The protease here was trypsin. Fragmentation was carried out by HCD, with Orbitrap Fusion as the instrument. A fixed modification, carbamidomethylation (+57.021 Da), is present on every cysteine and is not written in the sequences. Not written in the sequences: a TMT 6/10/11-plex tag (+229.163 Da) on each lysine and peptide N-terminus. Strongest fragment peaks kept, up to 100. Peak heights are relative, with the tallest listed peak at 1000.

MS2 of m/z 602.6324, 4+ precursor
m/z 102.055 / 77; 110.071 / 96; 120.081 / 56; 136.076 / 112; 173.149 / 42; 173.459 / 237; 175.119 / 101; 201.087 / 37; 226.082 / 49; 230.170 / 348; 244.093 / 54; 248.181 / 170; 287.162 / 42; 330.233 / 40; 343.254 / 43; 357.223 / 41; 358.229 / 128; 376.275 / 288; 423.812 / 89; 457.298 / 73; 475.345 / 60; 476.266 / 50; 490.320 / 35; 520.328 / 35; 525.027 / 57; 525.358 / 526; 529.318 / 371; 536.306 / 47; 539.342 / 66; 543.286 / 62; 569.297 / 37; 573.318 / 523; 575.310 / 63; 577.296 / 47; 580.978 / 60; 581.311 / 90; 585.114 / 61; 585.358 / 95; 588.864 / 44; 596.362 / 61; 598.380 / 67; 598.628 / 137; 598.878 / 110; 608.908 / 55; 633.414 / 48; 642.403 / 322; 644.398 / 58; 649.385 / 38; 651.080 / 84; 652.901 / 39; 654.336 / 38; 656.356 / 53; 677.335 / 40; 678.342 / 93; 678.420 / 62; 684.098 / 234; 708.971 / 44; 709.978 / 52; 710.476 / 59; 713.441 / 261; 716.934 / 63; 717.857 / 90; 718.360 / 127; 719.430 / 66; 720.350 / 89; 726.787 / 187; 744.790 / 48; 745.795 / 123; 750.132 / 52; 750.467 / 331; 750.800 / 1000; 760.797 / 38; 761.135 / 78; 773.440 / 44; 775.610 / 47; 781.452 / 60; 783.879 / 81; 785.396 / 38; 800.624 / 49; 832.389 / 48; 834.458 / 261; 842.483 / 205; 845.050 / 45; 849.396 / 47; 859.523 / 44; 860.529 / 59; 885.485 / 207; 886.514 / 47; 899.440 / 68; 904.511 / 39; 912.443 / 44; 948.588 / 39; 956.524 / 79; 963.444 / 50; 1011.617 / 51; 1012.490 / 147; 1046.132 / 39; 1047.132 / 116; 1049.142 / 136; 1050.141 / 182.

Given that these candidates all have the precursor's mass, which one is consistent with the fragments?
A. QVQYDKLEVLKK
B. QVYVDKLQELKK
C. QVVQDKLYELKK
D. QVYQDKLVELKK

QVYVDKLQELKK, choice B. The counts of b and y ions that match are 8 for A, 15 for B, 8 for C and 8 for D.

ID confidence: 99%
Identified fragments: {"102.055": "imm E", "136.076": "imm Y", "230.170": "cleaved tag", "330.233": "a1", "358.229": "b1", "376.275": "y1", "423.812": "y3++", "457.298": "b2", "525.358": "y7+++", "596.362": "b6++", "598.380": "precursor-NH3++++", "598.628": "precursor-NH3++++ iso1", "598.878": "precursor-NH3++++ iso2", "608.908": "y6++", "644.398": "b7-NH3++", "651.080": "y10+++", "652.901": "b7++", "684.098": "y11+++", "716.934": "b8++", "719.430": "b4", "781.452": "b9++", "834.458": "b5", "845.050": "y8++"}